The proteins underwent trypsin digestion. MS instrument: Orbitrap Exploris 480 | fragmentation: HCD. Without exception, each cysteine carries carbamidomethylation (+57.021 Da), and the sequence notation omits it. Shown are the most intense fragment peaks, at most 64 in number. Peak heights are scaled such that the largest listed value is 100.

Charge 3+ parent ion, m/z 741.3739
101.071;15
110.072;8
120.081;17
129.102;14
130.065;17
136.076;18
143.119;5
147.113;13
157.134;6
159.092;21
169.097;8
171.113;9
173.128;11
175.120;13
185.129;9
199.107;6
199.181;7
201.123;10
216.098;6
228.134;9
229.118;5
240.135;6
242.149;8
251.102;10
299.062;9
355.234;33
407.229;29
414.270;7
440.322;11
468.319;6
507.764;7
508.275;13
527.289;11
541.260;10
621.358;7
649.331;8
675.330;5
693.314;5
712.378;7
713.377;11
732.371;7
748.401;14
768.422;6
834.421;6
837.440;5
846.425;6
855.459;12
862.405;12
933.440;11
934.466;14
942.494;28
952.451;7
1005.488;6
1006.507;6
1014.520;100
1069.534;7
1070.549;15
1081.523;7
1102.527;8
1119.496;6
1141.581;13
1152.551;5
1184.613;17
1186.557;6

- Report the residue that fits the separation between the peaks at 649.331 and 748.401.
  The step is 99.070; valine (V) has residue mass 99.068 and matches it.

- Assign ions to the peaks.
  407.229 y_3, 942.494 y_8, 159.092 imm(W), 136.076 imm(Y), 120.081 imm(F), 101.071 imm(Q), 1070.549 y_9, 129.102 y_1-H2O, 748.401 b_7, 934.466 b_8, 508.275 y_4, 1141.581 y_10, 147.113 y_1, 855.459 y_7, 541.260 b_9^2, 171.113 a_2, 110.072 imm(H), 649.331 b_6, 1081.523 b_9, 621.358 y_5, 199.107 b_2, 768.422 y_6, 837.440 y_7-H2O, 1152.551 b_10

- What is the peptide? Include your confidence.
  TPIAHEVWM(+15.99)AQSSFLTPYK
How sure: 99%

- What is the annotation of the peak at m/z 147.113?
  m/z 147.113, ion y_1, the last residue (K), charge 1+.

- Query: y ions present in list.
  y1, y3, y4, y5, y6, y7, y8, y9 and y10.